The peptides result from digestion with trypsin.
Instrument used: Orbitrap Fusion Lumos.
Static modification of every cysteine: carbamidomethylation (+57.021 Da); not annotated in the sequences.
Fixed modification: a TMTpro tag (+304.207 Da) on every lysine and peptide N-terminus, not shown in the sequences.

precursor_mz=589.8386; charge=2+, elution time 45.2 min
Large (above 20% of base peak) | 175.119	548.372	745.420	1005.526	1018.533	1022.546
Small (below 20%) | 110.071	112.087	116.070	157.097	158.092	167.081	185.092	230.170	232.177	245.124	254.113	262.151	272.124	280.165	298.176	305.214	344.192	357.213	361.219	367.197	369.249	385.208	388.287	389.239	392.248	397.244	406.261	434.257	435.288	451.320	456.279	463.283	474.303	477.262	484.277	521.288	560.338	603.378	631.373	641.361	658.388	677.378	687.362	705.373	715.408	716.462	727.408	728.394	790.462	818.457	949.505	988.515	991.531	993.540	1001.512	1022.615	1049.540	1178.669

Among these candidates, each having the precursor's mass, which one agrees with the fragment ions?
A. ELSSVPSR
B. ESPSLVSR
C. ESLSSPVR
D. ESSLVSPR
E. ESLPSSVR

Chosen: B (ESPSLVSR).

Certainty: high
Annotation:
mz,ion
175.119,y1
262.151,y2
361.219,y3
474.303,y4
658.388,y6
745.420,y7
434.257,b1
521.288,b2
705.373,b4
818.457,b5
158.092,y1-NH3
245.124,y2-NH3
344.192,y3-NH3
641.361,y6-NH3
727.408,y7-H2O
728.394,y7-NH3
687.362,b4-H2O
406.261,a1
677.378,a4
790.462,a5
1178.669,parent
254.113,SPS-H2O internal
272.124,SPS internal
280.165,PSL-H2O internal
298.176,PSL internal
385.208,SPSL internal
397.244,PSLV internal
484.277,PSLVS internal
112.087,imm R-NH3
305.214,whole tag